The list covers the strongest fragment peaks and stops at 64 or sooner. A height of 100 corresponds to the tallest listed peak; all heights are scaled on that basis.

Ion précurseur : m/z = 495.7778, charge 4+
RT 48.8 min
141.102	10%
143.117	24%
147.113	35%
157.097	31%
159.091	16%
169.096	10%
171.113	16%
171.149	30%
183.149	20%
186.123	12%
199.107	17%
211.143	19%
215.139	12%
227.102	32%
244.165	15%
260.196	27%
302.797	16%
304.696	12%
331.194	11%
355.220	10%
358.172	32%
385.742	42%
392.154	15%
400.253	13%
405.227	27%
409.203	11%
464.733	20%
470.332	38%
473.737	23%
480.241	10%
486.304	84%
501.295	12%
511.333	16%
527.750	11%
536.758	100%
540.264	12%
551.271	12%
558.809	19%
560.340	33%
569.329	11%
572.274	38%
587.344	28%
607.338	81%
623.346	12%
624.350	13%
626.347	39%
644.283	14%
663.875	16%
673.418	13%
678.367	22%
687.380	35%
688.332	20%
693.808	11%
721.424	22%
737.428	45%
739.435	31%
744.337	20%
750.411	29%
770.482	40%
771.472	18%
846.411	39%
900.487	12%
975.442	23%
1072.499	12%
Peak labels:
y1 +K	147.11
y2 +P	244.17
y3 +S	331.19
y5 +TK	560.34
y6 +I	673.42
y7 +P	770.48
y7 2+	385.74
y3-H2O 2+	157.10
b11-H2O 2+	540.26
imm W	159.09
Best hit: QGGPSAGKWVELPITKSPK
Match probability: 0.90
Modified residues: none | Theoretical neutral mass: 1979.0840 Da | Precursor mass error: -1.0 ppm | Matched intensity: 16% | Bonds covered: 6 of 18 | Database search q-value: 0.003 | Source protein: E3 ubiquitin-protein ligase MYCBP2 (Mycbp2, Q7TPH6) | Residues: 563-581 | Measured neutral mass: 1979.082 Da
Looks chimeric with: LQRLPEYTPRTL, 3+, precursor 496.28. Ions: y4 486.30, b4 511.33, b6 737.43, y6 750.41

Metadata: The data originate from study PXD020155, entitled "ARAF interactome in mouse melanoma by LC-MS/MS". Sample source (organism): Mus musculus. Conditions of this sample: strain: NRAS-mutated mouse melanoma cells; material: cultured melanoma cells; medium: HAM F-12 with 10% fetal bovine serum; extract: anti-ARAF immunoprecipitation, on-bead tryptic digest. Enzymatic digestion was performed using trypsin. MS instrument: Q Exactive HF-X | fragmentation: HCD.